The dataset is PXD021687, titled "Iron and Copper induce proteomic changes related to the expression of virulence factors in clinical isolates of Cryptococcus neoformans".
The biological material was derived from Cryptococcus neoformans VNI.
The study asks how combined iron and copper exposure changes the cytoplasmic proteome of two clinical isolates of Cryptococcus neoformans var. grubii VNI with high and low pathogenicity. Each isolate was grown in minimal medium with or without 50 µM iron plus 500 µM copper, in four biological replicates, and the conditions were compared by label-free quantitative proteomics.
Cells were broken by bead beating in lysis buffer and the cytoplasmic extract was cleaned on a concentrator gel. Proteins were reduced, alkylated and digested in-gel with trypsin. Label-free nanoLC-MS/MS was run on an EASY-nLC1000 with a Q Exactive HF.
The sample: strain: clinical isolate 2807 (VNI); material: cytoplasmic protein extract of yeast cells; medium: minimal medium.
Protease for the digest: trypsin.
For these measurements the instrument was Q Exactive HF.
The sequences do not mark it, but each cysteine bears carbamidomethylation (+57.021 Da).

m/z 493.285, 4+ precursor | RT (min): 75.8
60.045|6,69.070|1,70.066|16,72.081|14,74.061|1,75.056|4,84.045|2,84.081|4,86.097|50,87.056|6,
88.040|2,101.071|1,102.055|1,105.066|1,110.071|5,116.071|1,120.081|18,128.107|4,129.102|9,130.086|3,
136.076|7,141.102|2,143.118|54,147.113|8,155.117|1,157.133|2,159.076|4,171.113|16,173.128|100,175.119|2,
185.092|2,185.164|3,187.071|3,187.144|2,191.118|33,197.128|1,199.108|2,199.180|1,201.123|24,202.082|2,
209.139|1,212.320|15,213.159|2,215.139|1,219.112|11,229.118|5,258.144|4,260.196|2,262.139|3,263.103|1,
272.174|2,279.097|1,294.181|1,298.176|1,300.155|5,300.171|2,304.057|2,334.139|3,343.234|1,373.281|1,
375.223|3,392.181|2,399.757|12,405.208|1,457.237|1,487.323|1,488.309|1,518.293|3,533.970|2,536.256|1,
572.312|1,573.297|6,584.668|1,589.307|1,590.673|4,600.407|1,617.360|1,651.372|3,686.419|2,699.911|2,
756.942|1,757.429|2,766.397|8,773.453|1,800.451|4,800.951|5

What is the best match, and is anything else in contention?
SIGISNFNIHRTEKLLK (firm)

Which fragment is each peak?
173.13 (a2), 143.12 (int. IG-CO), 86.10 (imm(L/I)), 201.12 (b2), 120.08 (imm(F)), 171.11 (int. IG), 129.10 (y1-H2O), 147.11 (y1), 60.05 (a1), 87.06 (imm(N)), 800.95 (y13 2+ iso1), 110.07 (imm(H)), 800.45 (y13 2+), 84.08 (imm(K-NH3)), 258.14 (b3), 590.67 (y15 3+), 130.09 (y1-NH3), 202.08 (int. SN), 84.05 (imm(E-H2O)), 533.97 (y13 3+), 187.14 (y3 2+), 699.91 (y11 2+), 260.20 (y2), 102.06 (imm(E)), 74.06 (y1 2+), 756.94 (y12 2+), 373.28 (y3)

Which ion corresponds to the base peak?
What appears at m/z 173.128 is a2, namely the first 2 residues (SI), charge 1+, minus CO.

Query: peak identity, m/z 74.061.
Identity of m/z 74.061: y1 2+ - the last residue (K), charge 2+.

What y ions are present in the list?
y1, y2, y3, y11, y12, y13 and y15.